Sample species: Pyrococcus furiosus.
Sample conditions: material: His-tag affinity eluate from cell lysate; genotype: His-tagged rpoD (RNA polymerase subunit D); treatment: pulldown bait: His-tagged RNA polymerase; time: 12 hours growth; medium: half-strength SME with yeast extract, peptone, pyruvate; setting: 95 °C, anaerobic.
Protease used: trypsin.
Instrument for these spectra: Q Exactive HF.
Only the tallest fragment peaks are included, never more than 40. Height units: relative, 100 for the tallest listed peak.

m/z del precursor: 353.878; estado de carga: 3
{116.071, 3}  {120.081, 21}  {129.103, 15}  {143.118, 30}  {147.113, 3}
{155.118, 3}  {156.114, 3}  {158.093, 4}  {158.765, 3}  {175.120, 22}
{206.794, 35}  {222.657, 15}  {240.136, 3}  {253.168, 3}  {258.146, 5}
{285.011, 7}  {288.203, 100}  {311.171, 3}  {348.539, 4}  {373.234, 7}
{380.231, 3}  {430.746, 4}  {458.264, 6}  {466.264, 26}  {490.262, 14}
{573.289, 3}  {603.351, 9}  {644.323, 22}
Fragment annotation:
y1-NH3	158.093
y1	175.120
b2-H2O	240.136
b2	258.146
y2	288.203
y7++	373.234
Plausible peptides:
1) EKGLSSAVIR (high)
Molecular formula: C45H82N14O15 | Monoisotopic mass: 1058.6084 Da | Intensity explained: 37% | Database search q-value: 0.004 | Order taken from the database: E1-K2, L4-V8